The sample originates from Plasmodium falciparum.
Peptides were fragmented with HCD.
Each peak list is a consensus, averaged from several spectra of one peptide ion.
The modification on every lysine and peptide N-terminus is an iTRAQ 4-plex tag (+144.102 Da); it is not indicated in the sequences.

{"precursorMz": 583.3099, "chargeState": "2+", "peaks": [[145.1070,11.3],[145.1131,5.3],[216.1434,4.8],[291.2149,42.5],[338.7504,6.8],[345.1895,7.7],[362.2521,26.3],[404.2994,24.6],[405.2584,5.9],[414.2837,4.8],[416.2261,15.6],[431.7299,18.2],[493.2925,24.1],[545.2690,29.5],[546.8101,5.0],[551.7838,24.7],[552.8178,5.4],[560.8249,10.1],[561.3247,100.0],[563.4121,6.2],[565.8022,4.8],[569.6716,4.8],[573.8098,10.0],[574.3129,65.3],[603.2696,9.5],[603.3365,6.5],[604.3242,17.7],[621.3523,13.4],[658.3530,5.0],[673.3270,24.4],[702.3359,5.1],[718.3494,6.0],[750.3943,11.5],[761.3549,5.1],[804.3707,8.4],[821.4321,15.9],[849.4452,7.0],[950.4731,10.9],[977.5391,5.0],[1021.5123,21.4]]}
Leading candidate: AEAEQMAK
Confidence: 99%
Runners-up: none
Mods: only the fixed ones; Molecular formula: C43[13C]6H84N12[15N]2O16S; Calculated mass: 1164.6052 Da; Matched intensity: 42%; Bond coverage: 7 of 7
Fragment annotation: 291.21 -> y(1); 545.27 -> b(4); 362.25 -> y(2); 673.33 -> b(5); 493.29 -> y(3); 604.32 -> y(4)-17; 821.43 -> y(6); 416.23 -> b(3); 621.35 -> y(4); 750.39 -> y(5); 145.11 -> tag ion; 950.47 -> y(7); 804.37 -> b(6); 345.19 -> b(2); 603.34 -> y(4)-18; 216.14 -> b(1)